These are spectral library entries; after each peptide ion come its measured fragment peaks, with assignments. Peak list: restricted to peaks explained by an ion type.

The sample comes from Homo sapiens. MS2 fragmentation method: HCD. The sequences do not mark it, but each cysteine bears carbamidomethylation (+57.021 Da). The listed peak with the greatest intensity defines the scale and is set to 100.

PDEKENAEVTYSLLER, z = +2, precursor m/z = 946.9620
175.118	35	y1+
185.091	8	a2+
213.086	35	b2+
240.133	37	int. EK-H2O
245.075	5	int. DE
258.144	11	int. EK
304.160	14	y2+
314.133	7	a3+
342.128	66	b3+
355.159	6	int. DEK-H2O
369.174	9	int. EKE-H2O
373.171	5	int. DEK
387.187	8	int. EKE
400.218	4	y3-NH3+
417.244	21	y3+
452.213	11	b4-H2O+
470.223	51	b4+
530.328	13	y4+
581.255	53	b5-H2O+
599.265	47	b5+
617.359	35	y5+
696.283	7	b6-NH3+
713.307	25	b6+
756.353	4	a7+
766.338	5	b7-H2O+
776.402	33	y13++
776.903	36	y13++ isotope
780.423	37	y6+
784.344	36	b7+
831.918	18	y14-H2O++
832.417	28	y14-NH3++
840.923	69	y14++
881.470	100	y7+
896.360	7	b8-NH3+
898.436	18	y15++
913.387	25	b8+
937.957	29	parent-H2O++
938.454	71	parent-NH3++
980.538	81	y8+
995.433	6	b9-NH3+
1012.455	25	b9+
1109.581	85	y9+
1113.501	7	b10+
1180.617	62	y10+
1276.574	7	b11+
1277.625	11	y11-NH3+
1294.660	92	y11+
1405.689	9	y12-H2O+
1406.693	11	y12-H2O+ isotope
1423.703	81	y12+
1551.795	10	y13+
Reliability: confident

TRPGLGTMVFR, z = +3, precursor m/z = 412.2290
120.081	13	immonium F
155.082	16	int. PG
158.093	12	y1-NH3+
175.119	47	y1+
241.130	45	b2-NH3+
258.156	34	b2+
263.162	3	b5++
268.165	3	int. PGL
291.673	3	b6++
305.161	25	y2-NH3+
322.187	69	y2+
342.196	3	b7++
346.680	10	y6-H2O++
395.203	4	b4-NH3+
404.228	3	y3-NH3+
421.256	100	y3+
497.320	29	a5+
525.317	23	b5+
552.298	48	y4+
554.339	9	a6+
582.336	37	b6+
653.342	7	y5+
655.389	9	a7+
665.371	13	b7-H2O+
683.383	10	b7+
692.355	22	y6-H2O+
710.364	9	y6+
796.422	7	b8-H2O+
Reliability: confident